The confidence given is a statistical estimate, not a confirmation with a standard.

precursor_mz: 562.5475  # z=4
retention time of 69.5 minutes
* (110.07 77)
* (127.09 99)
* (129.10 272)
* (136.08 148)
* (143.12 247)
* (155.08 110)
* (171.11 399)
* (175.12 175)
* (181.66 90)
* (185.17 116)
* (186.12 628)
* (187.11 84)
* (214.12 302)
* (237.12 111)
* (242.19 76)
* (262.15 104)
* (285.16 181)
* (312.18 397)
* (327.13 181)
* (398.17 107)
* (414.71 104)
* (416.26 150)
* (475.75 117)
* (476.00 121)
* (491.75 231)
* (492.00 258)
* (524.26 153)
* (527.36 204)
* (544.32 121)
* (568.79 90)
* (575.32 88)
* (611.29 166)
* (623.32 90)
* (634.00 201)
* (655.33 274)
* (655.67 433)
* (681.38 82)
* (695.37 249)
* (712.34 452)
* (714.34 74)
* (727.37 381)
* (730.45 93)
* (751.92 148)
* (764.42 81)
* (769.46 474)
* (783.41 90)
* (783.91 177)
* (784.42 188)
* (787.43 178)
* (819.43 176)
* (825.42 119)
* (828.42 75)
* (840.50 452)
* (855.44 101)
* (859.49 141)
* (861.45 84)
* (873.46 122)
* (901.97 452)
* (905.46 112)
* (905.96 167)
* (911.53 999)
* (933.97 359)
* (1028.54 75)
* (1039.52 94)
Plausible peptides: {"VALPGGDAIGSRPLDM(+15.99)HQAGLR": 0.99}
Formula: C95H159N31O30S | Precursor error: +0.8 ppm | Intensity explained: 35% | Cleavages seen: 11 of 21 | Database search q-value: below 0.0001 | Measured neutral mass: 2246.161 Da
Assigned peaks:
110.07 → imm. H
143.12 → a2
171.11 → b2
175.12 → y1
327.13 → PGGD internal
398.17 → PGGDA internal
414.71 → y7++
416.26 → y4
491.75 → y19++++
492.00 → y19++++ iso1
544.32 → y5
681.38 → y6
695.37 → y13-CH4SO++
727.37 → y13++
764.42 → y7-CH4SO
787.43 → y15-CH4SO++
819.43 → y15++
828.42 → y7
873.46 → y17-CH4SO++
901.97 → y18-CH4SO++
905.46 → y17++
905.96 → y17++ iso1
933.97 → y18++
Probably co-isolated: LKNPMNYLTSPDHR, 3+, precursor 562.62. Ions: b2 242.19, y2 312.18, y4 524.26, y5 611.29, y6 712.34, y7 825.42

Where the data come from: The sample was prepared from Mycobacterium tuberculosis H37Rv. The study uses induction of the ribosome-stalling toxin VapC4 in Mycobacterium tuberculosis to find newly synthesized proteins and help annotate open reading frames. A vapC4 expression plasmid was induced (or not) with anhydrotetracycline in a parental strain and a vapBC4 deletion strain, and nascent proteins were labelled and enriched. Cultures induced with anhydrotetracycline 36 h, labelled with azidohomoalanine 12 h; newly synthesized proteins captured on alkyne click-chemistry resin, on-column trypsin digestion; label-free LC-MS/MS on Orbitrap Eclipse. Protease for the digest: trypsin. Acquisition was done on Orbitrap Eclipse.